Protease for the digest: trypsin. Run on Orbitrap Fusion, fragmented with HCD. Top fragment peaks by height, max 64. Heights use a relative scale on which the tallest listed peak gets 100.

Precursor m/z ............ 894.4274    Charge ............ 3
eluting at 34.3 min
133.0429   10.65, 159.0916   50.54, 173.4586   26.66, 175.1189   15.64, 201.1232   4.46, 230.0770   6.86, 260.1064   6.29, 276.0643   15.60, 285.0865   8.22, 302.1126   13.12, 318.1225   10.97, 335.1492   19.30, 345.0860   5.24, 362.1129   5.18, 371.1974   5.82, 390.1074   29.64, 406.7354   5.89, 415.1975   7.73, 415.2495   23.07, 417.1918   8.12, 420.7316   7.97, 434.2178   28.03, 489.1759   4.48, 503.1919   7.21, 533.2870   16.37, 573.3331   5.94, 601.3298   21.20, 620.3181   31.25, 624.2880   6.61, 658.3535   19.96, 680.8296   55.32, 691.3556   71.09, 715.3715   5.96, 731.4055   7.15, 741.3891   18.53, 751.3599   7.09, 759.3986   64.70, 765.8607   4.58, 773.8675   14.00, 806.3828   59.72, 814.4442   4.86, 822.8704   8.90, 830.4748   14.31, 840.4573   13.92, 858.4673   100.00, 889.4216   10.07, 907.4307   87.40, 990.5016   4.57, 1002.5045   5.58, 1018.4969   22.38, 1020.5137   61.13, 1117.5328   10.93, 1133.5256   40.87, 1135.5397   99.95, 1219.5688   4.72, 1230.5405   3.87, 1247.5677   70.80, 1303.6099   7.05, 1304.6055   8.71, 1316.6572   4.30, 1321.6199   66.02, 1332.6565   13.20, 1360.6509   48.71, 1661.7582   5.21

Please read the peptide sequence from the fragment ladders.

A precursor at m/z 894.4274 with charge 3+ means a neutral mass of 2680.260 Da.

In the y series, reading runs from the C-terminus and begins at water plus a proton (19.018):
y1 175.1189: +156.1011 = R
y2 335.1492: +160.0303 = C(+57.02)
y3 434.2178: +99.0686 = V
y4 533.2870: +99.0692 = V
y5 620.3181: +87.0311 = S
y6 691.3556: +71.0375 = A
y7 806.3828: +115.0272 = D
y8 907.4307: +101.0479 = T
y9 1020.5137: +113.0830 = L/I
y10 1135.5397: +115.0260 = D
y11 1321.6199: +186.0802 = W
From the end of the y ladder to the whole peptide (MH+): 1359.65 = unidentified residues

From the N-terminus, the b series, with one proton (1.007) as its origin:
b2 415.2495: +414.2422 = tentatively A + N, or G + Q, after taking off the terminal +229.16, order unknown
b3 601.3298: +186.0803 = W
b4 658.3535: +57.0237 = G
b5 759.3986: +101.0451 = T
b6 858.4673: +99.0687 = V
b7 1018.4969: +160.0296 = C(+57.02)
b8 1133.5256: +115.0287 = D
b9 1247.5677: +114.0421 = N
b10 1360.6509: +113.0832 = L/I
b12 1661.7582: +301.1073 = tentatively D + W, order unknown

So far the sequence reads [gap 414.2422]WGTVC(cam)DNLWDLTDASVVC(cam)R, with masses in place of the unread parts. I and L are not distinguished.

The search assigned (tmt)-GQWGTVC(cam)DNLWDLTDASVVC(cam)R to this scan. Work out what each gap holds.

(tmt)-GQ weighs 414.243, for the gap of 414.2422.
The whole peptide comes to 2680.258 Da, against 2680.260 measured.

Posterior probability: 0.99
Assignments: {"133.0429": "immonium C(cam)", "159.0916": "immonium W", "175.1189": "y(1)", "201.1232": "int TV", "230.0770": "int DN", "260.1064": "int VC(cam)", "276.0643": "int C(cam)D", "302.1126": "int WD", "318.1225": "y(2)-NH3", "335.1492": "y(2)", "390.1074": "int C(cam)DN", "415.1975": "int LWD", "415.2495": "b(2)", "417.1918": "y(3)-NH3", "434.2178": "y(3)", "489.1759": "int VC(cam)DN", "503.1919": "int C(cam)DNL", "533.2870": "y(4)", "573.3331": "a(3)", "601.3298": "b(3)", "620.3181": "y(5)", "658.3535": "b(4)", "691.3556": "y(6)", "731.4055": "a(5)", "741.3891": "b(5)-H2O", "759.3986": "b(5)", "806.3828": "y(7)", "830.4748": "a(6)", "840.4573": "b(6)-H2O", "858.4673": "b(6)", "889.4216": "y(8)-H2O", "907.4307": "y(8)", "990.5016": "a(7)", "1002.5045": "y(9)-H2O", "1018.4969": "b(7)", "1020.5137": "y(9)", "1117.5328": "y(10)-H2O", "1133.5256": "b(8)", "1135.5397": "y(10)", "1219.5688": "a(9)", "1230.5405": "b(9)-NH3", "1247.5677": "b(9)", "1303.6099": "y(11)-H2O", "1304.6055": "y(11)-NH3", "1321.6199": "y(11)", "1332.6565": "a(10)", "1360.6509": "b(10)", "1661.7582": "b(12)"}